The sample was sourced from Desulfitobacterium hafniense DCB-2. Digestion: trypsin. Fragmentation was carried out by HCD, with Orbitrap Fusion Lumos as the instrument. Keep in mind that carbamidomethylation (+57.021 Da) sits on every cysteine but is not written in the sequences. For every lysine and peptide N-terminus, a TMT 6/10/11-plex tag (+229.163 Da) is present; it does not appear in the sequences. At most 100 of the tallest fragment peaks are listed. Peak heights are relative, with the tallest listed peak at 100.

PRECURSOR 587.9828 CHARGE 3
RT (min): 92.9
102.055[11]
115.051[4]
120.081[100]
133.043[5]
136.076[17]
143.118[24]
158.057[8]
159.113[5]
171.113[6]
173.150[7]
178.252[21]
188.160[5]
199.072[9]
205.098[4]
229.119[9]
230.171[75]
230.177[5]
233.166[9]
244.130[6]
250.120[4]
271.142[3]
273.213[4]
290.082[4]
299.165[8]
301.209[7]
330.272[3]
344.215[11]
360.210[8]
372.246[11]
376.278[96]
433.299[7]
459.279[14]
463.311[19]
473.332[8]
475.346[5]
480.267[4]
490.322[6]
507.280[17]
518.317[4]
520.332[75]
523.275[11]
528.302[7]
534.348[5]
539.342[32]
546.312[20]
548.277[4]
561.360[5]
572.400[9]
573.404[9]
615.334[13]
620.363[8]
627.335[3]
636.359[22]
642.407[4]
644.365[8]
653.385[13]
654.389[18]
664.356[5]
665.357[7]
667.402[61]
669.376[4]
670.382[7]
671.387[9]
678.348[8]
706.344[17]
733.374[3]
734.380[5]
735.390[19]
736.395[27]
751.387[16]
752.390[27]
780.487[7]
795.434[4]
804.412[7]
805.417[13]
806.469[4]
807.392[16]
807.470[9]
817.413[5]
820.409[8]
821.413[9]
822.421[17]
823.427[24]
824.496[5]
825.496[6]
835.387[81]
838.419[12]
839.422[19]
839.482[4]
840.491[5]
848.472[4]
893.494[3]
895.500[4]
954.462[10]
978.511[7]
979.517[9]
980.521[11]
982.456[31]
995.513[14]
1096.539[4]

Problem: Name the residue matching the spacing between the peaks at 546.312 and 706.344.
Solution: Gap 160.032: cysteine (C) with carbamidomethylation, residue mass 160.031.

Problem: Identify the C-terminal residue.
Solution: K, lysine.

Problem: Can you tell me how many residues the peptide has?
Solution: Residues: 12.

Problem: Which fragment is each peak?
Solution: 376.278: y1; 463.311: y2; 520.332: y3; 667.402: y4; 780.487: y5; 301.209: b1; 372.246: b2; 459.279: b3; 546.312: b4; 706.344: b5; 835.387: b6; 982.456: b7; 528.302: b4-H2O; 273.213: a1; 518.317: a4; 678.348: a5; 807.392: a6; 954.462: a7; 102.055: imm. E; 120.081: imm. F; 133.043: imm. C(cam); 230.171: tag ion

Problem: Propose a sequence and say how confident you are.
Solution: AASSCEFLFGSK (confidence 0.99)

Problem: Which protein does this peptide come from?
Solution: DEAD/DEAH box helicase domain protein (Dhaf_0631, B8FV51), residues 396 to 407.